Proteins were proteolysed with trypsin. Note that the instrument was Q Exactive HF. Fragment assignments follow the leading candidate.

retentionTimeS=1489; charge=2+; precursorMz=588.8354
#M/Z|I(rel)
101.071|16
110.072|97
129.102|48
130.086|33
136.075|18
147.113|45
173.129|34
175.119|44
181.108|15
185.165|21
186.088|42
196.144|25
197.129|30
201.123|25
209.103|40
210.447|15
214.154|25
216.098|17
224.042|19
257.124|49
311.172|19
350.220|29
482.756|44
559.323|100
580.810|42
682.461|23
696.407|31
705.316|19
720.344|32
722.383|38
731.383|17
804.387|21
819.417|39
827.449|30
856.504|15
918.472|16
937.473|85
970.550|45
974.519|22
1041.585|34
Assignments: 147.11 y1 +K; 696.41 y6; 827.45 y7 +M; 482.76 y8++ +H; 350.22 b3 +VLH; 804.39 b7; 129.10 y1-H2O; 130.09 y1-NH3; 185.17 a2; 110.07 imm(H)
Ranking:
1) VLHMHGELLK - 90%
Mods: none | Monoisotopic mass: 1175.6485 Da | Share of listed intensity explained: 29% | Measured neutral mass: 1175.656 Da | Order not shown by the fragments: V1-L2, H5-E7